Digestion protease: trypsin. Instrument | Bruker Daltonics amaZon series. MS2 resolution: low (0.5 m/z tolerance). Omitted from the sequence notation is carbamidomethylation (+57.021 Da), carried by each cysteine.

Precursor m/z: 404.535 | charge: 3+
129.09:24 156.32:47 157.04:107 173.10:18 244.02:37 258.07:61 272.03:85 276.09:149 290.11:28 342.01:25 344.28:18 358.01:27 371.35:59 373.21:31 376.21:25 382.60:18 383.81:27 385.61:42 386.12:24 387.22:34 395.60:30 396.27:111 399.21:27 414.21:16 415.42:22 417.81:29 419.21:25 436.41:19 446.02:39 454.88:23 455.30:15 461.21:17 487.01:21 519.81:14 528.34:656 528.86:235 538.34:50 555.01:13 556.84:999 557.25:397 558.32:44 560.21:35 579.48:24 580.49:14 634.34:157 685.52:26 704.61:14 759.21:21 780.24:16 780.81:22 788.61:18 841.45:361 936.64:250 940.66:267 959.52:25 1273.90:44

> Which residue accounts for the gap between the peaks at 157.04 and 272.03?
Delta = 114.99; match: aspartate (D) (residue mass 115.03).

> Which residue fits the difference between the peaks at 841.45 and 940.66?
A gap of 99.21 fits valine (V), residue mass 99.07.

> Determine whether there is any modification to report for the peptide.
None to report.

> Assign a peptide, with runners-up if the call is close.
VGDVAHPMEEK
Probability correct: 99%

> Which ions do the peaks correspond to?
y2 276.09 | y6(2+) 385.61 | y7 841.45 | y8 940.66 | y9(2+) 528.34 | y10(2+) 556.84 | b2 157.04 | b3 272.03 | b4 371.35 | b6 579.48 | b6(2+) 290.11 | b9 936.64 | y3-H2O 387.22

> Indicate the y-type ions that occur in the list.
y2, y6, y7, y8, y9 and y10.